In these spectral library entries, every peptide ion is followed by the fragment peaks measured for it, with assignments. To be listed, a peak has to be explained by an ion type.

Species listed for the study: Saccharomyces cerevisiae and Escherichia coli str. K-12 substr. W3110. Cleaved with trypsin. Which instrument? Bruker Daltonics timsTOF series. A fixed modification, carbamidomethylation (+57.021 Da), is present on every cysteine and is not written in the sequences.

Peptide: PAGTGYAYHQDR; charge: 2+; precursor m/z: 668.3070
[327.170, 30] = b4
[384.190, 13] = b5
[418.204, 48] = y3
[519.253, 31] = a6
[547.253, 51] = b6
[555.264, 152] = y4
[555.749, 15] = y9²⁺
[575.753, 13] = y10-NH3²⁺
[618.293, 21] = b7
[718.326, 105] = y5
[781.348, 51] = b8
[789.360, 213] = y6
[952.424, 90] = y7
[1009.447, 121] = y8
[1110.499, 79] = y9
[1149.489, 19] = y10-H2O
[1161.498, 30] = b11
[1167.516, 425] = y10
[1220.542, 19] = y11-H2O
[1238.555, 256] = y11
[1335.605, 999] = prec
Match confidence: 0.99